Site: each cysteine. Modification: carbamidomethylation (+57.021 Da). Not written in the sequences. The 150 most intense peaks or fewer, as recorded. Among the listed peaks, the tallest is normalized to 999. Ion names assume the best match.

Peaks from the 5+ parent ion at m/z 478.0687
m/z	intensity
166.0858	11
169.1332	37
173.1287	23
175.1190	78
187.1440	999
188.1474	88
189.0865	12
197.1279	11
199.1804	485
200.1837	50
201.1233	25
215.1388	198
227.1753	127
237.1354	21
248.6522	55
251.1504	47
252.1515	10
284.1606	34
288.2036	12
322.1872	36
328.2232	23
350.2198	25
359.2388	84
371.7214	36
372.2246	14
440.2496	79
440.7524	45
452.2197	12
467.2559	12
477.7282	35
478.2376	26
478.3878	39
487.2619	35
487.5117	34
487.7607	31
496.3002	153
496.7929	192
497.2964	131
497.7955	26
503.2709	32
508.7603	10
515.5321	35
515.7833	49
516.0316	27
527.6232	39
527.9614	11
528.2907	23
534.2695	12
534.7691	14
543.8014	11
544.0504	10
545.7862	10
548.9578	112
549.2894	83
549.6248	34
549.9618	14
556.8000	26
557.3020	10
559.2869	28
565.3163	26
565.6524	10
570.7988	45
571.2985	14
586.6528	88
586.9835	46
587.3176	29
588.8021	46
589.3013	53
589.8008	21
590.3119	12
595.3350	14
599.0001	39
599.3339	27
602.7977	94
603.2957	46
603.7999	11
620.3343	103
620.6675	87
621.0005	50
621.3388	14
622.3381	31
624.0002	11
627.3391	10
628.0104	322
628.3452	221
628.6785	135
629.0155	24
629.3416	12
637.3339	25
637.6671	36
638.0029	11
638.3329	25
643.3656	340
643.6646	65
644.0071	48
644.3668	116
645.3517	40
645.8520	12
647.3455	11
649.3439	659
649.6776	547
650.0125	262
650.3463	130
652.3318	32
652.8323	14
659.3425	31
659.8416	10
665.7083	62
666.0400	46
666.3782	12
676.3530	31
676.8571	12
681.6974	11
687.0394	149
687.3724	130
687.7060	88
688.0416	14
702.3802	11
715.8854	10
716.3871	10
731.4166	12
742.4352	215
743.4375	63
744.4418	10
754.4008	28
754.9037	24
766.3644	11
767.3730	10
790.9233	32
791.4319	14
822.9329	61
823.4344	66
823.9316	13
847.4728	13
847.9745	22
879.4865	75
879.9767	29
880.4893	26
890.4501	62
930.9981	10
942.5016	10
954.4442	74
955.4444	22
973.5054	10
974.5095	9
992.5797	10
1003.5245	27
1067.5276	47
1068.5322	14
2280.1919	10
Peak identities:
175.12  y1 +R
288.20  y2 +L
359.24  y3 +A
496.30  y4 +H
248.65  y4++
643.37  y5 +F
322.19  y5++
742.44  y6 +V
371.72  y6++
879.49  y7 +H
440.25  y7++
992.58  y8 +L
496.79  y8++
676.35  y11++ +PM(+15.99)D
754.40  y12++ +R
503.27  y12+++
586.65  y14+++ +LH
620.33  y15+++ +T
973.51  y16++ +S
649.34  y16+++
687.04  y17+++ +I
215.14  b2 +TL
328.22  b3 +L
545.79  y9-NH3++
197.13  b2-H2O
187.14  a2
173.13  IS-CO internal
189.09  ST internal
199.18  LL-CO internal
201.12  IS internal
227.18  LL internal
237.14  HV internal
251.15  LH internal
350.22  LHV internal
188.15  a2 M+1
200.18  LL-CO internal M+1
252.15  LH internal M+1
372.22  y6++ M+1
440.75  y7++ M+1
497.30  y8++ M+1
497.80  y8++ M+2
586.98  y14+++ M+1
587.32  y14+++ M+2
620.67  y15+++ M+1
621.00  y15+++ M+2
621.34  y15+++ M+3
644.37  y5 M+1
649.68  y16+++ M+1
650.01  y16+++ M+2
650.35  y16+++ M+3
676.86  y11++ M+1
687.37  y17+++ M+1
687.71  y17+++ M+2
688.04  y17+++ M+3
743.44  y6 M+1
744.44  y6 M+2
754.90  y12++ M+1
880.49  y7 M+1
What it could be:
- TLLISTLHRPM(+15.99)DLHVFHALR | secure
Mods: oxidation on M11; Molecular formula: C108H176N32O27S; Precursor error: -1.3 ppm; Intensity explained: 67%; Backbone bonds with an ion: 15 of 19; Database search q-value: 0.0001; Protein: Prolow-density lipoprotein receptor-related protein 1 (Lrp1, Q91ZX7); Species: Mus musculus; Order not fixed by the main ion series: T1-L2, L7-H8, P10-D12

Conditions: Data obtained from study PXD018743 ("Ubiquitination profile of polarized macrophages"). The sample derives from Mus musculus. Sample conditions: material: macrophages; treatment: interleukin-4; extract: K-ε-GG ubiquitin remnant peptide enrichment. Proteins were cut into peptides with trypsin. The instrument was Q Exactive, and the fragmentation method was HCD.